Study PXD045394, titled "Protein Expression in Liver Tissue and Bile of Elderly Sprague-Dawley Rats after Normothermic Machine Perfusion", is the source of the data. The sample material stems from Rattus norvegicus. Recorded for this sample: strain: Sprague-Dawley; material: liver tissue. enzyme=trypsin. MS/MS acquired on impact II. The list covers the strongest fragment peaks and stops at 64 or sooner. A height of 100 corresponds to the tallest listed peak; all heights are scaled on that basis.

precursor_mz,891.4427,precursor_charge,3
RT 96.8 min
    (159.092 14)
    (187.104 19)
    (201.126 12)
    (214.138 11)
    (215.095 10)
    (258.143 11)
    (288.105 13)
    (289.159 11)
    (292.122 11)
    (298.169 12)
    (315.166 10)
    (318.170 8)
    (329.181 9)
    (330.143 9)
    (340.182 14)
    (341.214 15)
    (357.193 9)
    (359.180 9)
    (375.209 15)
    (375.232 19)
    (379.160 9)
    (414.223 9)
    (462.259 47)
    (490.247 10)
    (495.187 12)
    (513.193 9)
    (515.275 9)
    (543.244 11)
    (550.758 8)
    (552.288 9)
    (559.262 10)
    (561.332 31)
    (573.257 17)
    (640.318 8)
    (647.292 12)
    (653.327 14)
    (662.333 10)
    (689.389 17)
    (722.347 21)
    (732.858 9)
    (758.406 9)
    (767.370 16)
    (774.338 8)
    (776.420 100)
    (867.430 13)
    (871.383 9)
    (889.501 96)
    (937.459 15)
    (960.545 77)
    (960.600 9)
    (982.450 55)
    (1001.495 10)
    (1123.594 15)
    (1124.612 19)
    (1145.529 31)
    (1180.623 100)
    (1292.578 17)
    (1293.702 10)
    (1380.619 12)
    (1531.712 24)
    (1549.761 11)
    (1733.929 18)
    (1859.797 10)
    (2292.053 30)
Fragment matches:
| m/z | ion |
|---|---|
| 375.232 | y3 +SLR |
| 462.259 | y4 +S |
| 561.332 | y5 +V |
| 689.389 | y6 +Q |
| 776.420 | y7 +S |
| 889.501 | y8 +L |
| 960.545 | y9 +A |
| 1123.594 | y10 +Y |
| 1180.623 | y11 +G |
| 1293.702 | y12 +L |
| 543.244 | b5 |
| 867.430 | b8 +PVQ |
| 982.450 | b9 +D |
| 1145.529 | b10 +Y |
| 573.257 | b10^2 |
| 1292.578 | b11 +F |
| 758.406 | y7-18 |
| 722.347 | b7-17 |
| 1531.712 | b14-18 |
| 187.104 | a2 |
| 258.143 | internal-SLG |
| 315.166 | internal-SQV |
| 329.181 | internal-LSQ |
| 513.193 | internal-DYFS |
Rank 1: DVDGRPVQDYFSLGYALSQVSSLR
Estimated confidence: very high, 99%
Mods: none
Formula: C118H182N32O39
Monoisotopic mass: 2671.3242 Da
Matched intensity: 62%
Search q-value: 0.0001
Protein match: Dehydrogenase/reductase SDR family member 1 (Dhrs1, F7F1T8)
Organism: Rattus norvegicus